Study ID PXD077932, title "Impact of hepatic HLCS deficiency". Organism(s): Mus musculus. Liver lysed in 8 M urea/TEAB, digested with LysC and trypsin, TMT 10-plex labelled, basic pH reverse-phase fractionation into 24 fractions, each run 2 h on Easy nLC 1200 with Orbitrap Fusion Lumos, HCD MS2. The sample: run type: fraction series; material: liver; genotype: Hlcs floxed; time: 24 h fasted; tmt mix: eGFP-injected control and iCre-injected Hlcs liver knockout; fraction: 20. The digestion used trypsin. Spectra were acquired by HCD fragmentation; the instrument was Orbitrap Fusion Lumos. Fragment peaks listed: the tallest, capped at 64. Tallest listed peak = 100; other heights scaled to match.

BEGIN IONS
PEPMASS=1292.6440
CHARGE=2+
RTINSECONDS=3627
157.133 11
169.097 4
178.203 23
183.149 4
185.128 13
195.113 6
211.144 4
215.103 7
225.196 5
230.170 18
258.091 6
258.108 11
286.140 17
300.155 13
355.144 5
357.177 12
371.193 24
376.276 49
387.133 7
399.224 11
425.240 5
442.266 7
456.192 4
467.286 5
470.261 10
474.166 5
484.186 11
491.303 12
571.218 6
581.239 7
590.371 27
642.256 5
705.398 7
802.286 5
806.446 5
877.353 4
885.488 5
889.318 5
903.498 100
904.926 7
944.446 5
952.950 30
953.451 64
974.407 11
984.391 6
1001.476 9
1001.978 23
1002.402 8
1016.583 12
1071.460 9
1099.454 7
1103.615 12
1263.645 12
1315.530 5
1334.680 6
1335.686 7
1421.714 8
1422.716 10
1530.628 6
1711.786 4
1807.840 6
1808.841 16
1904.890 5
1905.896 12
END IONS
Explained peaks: 376.276 is y1 +K[TMT6plex], 491.303 is y2 +D, 590.371 is y3 +V, 705.398 is y4 +D, 806.446 is y5 +T, 903.498 is y6 +P, 1016.583 is y7 +L, 1103.615 is y8 +S, 1263.645 is y9 +C[Carbamidomethyl], 1334.680 is y10 +A, 1421.714 is y11 +S, 1807.840 is y14 +PC[Carbamidomethyl]E, 1904.890 is y15 +P, 952.950 is y15++, 1001.476 is y16++ +P, 185.128 is b2 +AI, 399.224 is b4 +VD, 470.261 is b5 +A, 885.488 is y6-H2O, 157.133 is a2, 442.266 is a5, 183.149 is internal-LP-CO, 195.113 is internal-PP, 211.144 is internal-LP, 215.103 is internal-VD, 258.091 is internal-PC[Carbamidomethyl], 286.140 is internal-VDA, 300.155 is internal-DAL, 355.144 is internal-PPC[Carbamidomethyl], 387.133 is internal-PC[Carbamidomethyl]E, 474.166 is internal-PC[Carbamidomethyl]ES, 484.186 is internal-PPC[Carbamidomethyl]E, 571.218 is internal-PPC[Carbamidomethyl]ES, 581.239 is internal-PPPC[Carbamidomethyl]E, 642.256 is internal-PPC[Carbamidomethyl]ESA, 230.170 is tag ion, 953.451 is y15++ iso1, 1335.686 is y10 iso1, 1422.716 is y11 iso1
Proposed peptide: AIVDALPPPC[Carbamidomethyl]ESAC[Carbamidomethyl]SLPTDVDK[TMT6plex]
Match confidence: 98%
PTMs: carbamidomethylation on C10, carbamidomethylation on C14 and a TMT 6/10/11-plex tag on K22
Chemical formula: C108[13C]4H183N26[15N]O38S2
Monoisotopic mass: 2583.2763 Da
Precursor error: -1.1 ppm
Explained intensity: 71%
Protein match: Inorganic pyrophosphatase (Ppa1, Q9D819)
Residues: 261-282
Taxon: Mus musculus
Observed mass: 2583.273 Da